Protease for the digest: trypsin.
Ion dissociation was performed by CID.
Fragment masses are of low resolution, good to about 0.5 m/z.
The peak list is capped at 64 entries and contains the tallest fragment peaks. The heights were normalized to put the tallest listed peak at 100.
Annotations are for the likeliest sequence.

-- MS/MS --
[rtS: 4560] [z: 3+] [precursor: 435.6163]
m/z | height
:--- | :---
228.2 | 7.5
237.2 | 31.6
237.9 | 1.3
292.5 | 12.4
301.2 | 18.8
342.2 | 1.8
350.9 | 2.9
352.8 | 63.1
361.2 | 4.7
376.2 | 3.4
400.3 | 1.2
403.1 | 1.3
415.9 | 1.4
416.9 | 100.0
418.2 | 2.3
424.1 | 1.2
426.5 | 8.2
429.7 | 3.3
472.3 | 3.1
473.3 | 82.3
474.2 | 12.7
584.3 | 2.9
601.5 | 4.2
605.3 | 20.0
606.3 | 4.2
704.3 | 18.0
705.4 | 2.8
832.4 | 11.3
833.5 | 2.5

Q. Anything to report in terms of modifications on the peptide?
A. Yes, the peptide carries a TMT 6/10/11-plex tag on the N-terminus and a TMT 6/10/11-plex tag on K7.

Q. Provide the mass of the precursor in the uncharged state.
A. Neutral mass = 3 × (m/z − 1.00728) = 1303.827 Da.

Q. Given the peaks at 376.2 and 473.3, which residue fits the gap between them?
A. The match is proline (P): gap 97.1, residue mass 97.1.

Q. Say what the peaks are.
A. y2²⁺ = 237.2; y3²⁺ = 301.2; y4²⁺ = 350.9; b4²⁺ = 352.8; y1 = 376.2; b5²⁺ = 416.9; p-H2O³⁺ = 429.7; y2 = 473.3; y2 isotope = 474.2; y3-NH3 = 584.3; y3 = 601.5; b3 = 605.3; b3 isotope = 606.3; b4 = 704.3; b4 isotope = 705.4; b5 = 832.4; b5 isotope = 833.5

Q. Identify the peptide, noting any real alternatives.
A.
1. [TMT6plex]-IYVVQPK[TMT6plex] (near certain)

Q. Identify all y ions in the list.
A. y1, y2, y3 and y4.

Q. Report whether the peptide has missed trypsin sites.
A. None present.

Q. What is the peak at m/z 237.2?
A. What appears at m/z 237.2 is y2²⁺, namely the last 2 residues (PK), charge 2+.